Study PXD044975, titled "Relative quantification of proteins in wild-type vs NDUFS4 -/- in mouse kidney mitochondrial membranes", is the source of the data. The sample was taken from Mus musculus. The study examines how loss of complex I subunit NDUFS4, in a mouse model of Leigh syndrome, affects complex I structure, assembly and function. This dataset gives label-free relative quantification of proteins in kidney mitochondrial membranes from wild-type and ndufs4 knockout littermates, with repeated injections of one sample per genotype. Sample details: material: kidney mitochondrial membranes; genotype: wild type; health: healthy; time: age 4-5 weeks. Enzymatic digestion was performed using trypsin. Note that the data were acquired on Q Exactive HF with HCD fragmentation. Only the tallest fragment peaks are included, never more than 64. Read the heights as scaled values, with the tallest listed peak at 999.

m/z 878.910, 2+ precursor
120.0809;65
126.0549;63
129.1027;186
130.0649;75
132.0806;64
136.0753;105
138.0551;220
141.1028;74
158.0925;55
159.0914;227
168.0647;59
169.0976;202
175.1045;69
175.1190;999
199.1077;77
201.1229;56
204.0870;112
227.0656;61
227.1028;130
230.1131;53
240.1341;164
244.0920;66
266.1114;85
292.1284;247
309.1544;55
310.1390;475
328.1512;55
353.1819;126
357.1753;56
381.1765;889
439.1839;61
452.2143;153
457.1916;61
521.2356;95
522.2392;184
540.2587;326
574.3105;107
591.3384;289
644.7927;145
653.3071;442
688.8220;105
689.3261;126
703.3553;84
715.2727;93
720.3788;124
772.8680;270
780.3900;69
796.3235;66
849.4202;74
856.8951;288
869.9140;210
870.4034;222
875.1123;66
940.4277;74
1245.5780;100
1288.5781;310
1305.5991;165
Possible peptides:
1. [Gln->pyro-Glu]-QTPAAPETEEEPYRR	confident, 99%
Mods: cyclisation to pyroglutamate on the N-terminus
Cleavages seen: 9 of 14
Source protein: Metaxin-1 (Mtx1, P47802)
Protein positions: 254-268
Observed mass: 1755.805 Da
Assignments:
120.0809;65 = unassigned
126.0549;63 = unassigned
129.1027;186 = unassigned
130.0649;75 = unassigned
132.0806;64 = unassigned
136.0753;105 = Imm-Y
138.0551;220 = unassigned
141.1028;74 = int. PA-CO
158.0925;55 = y1-NH3
159.0914;227 = unassigned
168.0647;59 = unassigned
169.0976;202 = int. PA
175.1045;69 = unassigned
175.1190;999 = y1
199.1077;77 = int. TP
201.1229;56 = unassigned
204.0870;112 = unassigned
227.0656;61 = unassigned
227.1028;130 = int. PE
230.1131;53 = unassigned
240.1341;164 = int. PAA
244.0920;66 = unassigned
266.1114;85 = unassigned
292.1284;247 = b3-H2O
309.1544;55 = unassigned
310.1390;475 = b3
328.1512;55 = int. PET
353.1819;126 = a4
357.1753;56 = unassigned
381.1765;889 = b4
439.1839;61 = unassigned
452.2143;153 = b5
457.1916;61 = int. PETE
521.2356;95 = unassigned
522.2392;184 = unassigned
540.2587;326 = y8++
574.3105;107 = y4-NH3
591.3384;289 = y4
644.7927;145 = y10-NH3++
653.3071;442 = y10++
688.8220;105 = y11++
689.3261;126 = y11++ isotope
703.3553;84 = y5-NH3
715.2727;93 = int. PETEEE
720.3788;124 = y5
772.8680;270 = y13++
780.3900;69 = unassigned
796.3235;66 = unassigned
849.4202;74 = y6
856.8951;288 = unassigned
869.9140;210 = unassigned
870.4034;222 = precursor-NH3++
875.1123;66 = unassigned
940.4277;74 = unassigned
1245.5780;100 = unassigned
1288.5781;310 = y10-NH3
1305.5991;165 = y10